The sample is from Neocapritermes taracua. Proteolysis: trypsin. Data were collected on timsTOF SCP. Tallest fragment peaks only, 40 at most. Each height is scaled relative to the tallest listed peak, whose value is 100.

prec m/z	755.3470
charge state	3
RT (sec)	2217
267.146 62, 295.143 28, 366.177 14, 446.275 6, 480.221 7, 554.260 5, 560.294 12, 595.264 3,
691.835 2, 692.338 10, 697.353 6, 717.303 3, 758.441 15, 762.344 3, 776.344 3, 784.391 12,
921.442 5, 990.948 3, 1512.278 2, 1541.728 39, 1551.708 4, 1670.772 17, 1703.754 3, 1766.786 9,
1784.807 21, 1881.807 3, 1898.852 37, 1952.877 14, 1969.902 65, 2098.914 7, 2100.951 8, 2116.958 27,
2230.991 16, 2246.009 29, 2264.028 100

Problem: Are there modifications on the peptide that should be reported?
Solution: No reportable modification.

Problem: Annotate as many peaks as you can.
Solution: 560.294 y5; 697.353 y6; 784.391 y7; 921.442 y8; 554.260 y9^2+; 692.338 y11^2+; 1541.728 y13; 1670.772 y14; 1784.807 y15; 1898.852 y16; 1969.902 y17; 2116.958 y18; 295.143 b2; 366.177 b3; 480.221 b4; 1766.786 y15-18; 1881.807 y16-17; 1952.877 y17-17; 2098.914 y18-18; 267.146 a2; 2264.028 parent

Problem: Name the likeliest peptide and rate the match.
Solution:
  FFANNEGTLYWHSHDGLQK: near certain

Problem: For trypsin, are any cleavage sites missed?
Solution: It has none.